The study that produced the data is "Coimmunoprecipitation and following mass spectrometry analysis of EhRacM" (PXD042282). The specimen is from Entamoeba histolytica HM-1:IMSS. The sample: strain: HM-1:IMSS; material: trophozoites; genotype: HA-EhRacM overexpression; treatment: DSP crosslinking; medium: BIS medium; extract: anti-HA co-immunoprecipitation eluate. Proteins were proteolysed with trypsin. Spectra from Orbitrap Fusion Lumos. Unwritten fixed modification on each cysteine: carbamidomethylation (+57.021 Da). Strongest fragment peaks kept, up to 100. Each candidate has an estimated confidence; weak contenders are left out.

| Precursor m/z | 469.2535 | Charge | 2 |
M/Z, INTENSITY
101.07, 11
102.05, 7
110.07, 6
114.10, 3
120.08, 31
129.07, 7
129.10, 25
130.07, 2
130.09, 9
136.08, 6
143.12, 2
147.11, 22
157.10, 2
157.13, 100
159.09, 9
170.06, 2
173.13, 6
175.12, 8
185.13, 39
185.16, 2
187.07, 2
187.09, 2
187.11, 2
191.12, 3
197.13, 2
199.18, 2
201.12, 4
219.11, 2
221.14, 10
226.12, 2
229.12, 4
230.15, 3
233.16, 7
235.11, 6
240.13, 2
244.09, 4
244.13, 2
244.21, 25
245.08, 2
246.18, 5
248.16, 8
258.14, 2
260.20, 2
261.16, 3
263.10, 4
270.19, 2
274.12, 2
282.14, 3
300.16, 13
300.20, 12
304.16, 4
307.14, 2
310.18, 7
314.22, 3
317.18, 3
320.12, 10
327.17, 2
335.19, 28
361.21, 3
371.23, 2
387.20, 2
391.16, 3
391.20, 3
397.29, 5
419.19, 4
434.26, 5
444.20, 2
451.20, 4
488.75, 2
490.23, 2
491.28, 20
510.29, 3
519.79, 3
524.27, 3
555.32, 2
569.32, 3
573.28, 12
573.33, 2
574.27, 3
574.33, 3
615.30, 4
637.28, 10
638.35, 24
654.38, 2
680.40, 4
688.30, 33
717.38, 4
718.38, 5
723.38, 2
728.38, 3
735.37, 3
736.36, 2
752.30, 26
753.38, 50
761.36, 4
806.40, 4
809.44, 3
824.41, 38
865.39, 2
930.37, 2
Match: LADFGVSTK
Conf.: 99%
PTMs: none | Molecular formula: C42H68N10O14 | Calculated mass: 936.4916 Da | Precursor mass error: +0.9 ppm | Backbone bonds with an ion: 8 of 8 | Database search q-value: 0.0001 | Protein: non-specific serine/threonine protein kinase (EHI_156670, C4MB14) | Position in protein: 160-168 | Protein's organism: Entamoeba histolytica | Measured neutral mass: 936.492 Da | Order not fixed by the main ion series: none
Fragment annotation: 157.13 a2 | 753.38 y7 | 185.13 b2 | 824.41 y8 | 120.08 Imm-F | 335.19 y3 | 129.10 y1-H2O | 638.35 y6 | 147.11 y1 | 491.28 y5 | 300.16 b3 | 320.12 DFG internal | 130.09 y1-NH3 | 248.16 y2 | 235.11 DF-CO internal | 434.26 y4 | 806.40 y8-H2O | 419.19 DFGV internal | 304.16 FGV internal | 263.10 DF internal | 391.20 FGVS internal | 282.14 b3-H2O | 391.16 ADFG internal | 735.37 y7-H2O | 230.15 y2-H2O | 317.18 y3-H2O | 226.12 GVS-H2O internal | 244.13 GVS internal | 187.11 VS internal | 187.07 AD internal | 157.10 GV internal